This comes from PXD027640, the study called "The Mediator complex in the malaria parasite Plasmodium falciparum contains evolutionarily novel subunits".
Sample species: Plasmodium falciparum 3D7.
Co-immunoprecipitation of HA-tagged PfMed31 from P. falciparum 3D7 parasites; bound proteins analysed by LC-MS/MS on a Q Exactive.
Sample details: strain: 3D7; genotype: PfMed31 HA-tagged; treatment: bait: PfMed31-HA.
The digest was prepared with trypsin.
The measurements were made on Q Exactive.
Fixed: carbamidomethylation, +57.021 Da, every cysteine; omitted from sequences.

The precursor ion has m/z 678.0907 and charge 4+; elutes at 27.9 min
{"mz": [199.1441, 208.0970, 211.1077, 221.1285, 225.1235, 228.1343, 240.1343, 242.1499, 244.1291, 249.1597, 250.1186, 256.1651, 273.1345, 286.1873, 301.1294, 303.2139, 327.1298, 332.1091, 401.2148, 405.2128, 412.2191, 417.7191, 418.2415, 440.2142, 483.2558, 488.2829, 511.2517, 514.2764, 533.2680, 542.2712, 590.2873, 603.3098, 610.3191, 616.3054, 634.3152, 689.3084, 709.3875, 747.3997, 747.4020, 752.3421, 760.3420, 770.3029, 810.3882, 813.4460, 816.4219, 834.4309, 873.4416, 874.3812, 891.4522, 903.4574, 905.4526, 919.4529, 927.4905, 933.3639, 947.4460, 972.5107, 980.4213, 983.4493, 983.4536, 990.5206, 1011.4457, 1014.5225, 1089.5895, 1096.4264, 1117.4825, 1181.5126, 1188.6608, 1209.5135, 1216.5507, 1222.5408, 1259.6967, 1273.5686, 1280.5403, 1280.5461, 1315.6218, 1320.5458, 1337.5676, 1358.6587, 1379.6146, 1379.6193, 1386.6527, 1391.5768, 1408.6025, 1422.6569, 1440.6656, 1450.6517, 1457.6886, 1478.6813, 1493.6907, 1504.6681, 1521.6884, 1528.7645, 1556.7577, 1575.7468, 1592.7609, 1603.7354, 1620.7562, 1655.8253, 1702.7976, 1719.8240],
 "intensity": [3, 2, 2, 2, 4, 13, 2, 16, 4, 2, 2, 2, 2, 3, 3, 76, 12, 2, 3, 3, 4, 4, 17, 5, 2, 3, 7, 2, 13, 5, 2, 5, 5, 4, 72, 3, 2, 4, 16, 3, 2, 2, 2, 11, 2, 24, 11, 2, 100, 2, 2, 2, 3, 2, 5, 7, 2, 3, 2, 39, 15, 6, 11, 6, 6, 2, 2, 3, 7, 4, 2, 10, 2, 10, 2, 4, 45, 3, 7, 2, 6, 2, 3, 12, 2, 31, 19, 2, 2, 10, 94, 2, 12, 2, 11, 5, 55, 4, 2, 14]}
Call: LQYHM[Oxidation]ANHPNDIAVVVGSITDDKR
P(correct): 99%
Other candidates: none
Error: -0.1 ppm | Matched intensity: 84% | Protein: 60S ribosomal protein L18-2, putative (PF3D7_1341300, C0H5G3) | Order not fixed by the main ion series: L1-Q2, P9-N10, K23-R24
Labelled peaks: {"199.1441": "internal VV", "225.1235": "b2-NH3", "242.1499": "b2", "244.1291": "internal DK", "256.1651": "internal VVG", "273.1345": "internal YH-CO", "286.1873": "y2-NH3", "301.1294": "internal YH", "303.2139": "y2", "327.1298": "internal PND", "332.1091": "internal TDD", "401.2148": "y3-NH3", "405.2128": "b3", "417.7191": "y7²⁺", "418.2415": "y3", "440.2142": "internal PNDI", "511.2517": "internal PNDIA", "514.2764": "a4", "533.2680": "y4", "542.2712": "b4", "610.3191": "internal PNDIAV", "616.3054": "y5-H2O", "634.3152": "y5", "689.3084": "b5", "747.3997": "y6", "752.3421": "b13-H2O²⁺", "760.3420": "b6", "810.3882": "b7-CH4SO", "816.4219": "y7-H2O", "834.4309": "y7", "873.4416": "y8-H2O", "874.3812": "b7", "891.4522": "y8", "947.4460": "b8-CH4SO", "972.5107": "y9-H2O", "983.4493": "a8", "990.5206": "y9", "1011.4457": "b8", "1089.5895": "y10", "1188.6608": "y11", "1222.5408": "b10", "1259.6967": "y12", "1273.5686": "b11-CH4SO", "1320.5458": "b11-NH3", "1337.5676": "b11", "1386.6527": "b12-CH4SO", "1422.6569": "a12", "1450.6517": "b12", "1457.6886": "b13-CH4SO", "1493.6907": "a13", "1504.6681": "b13-NH3", "1521.6884": "b13", "1556.7577": "b14-CH4SO", "1592.7609": "a14", "1603.7354": "b14-NH3", "1620.7562": "b14", "1655.8253": "b15-CH4SO", "1702.7976": "b15-NH3", "1719.8240": "b15"}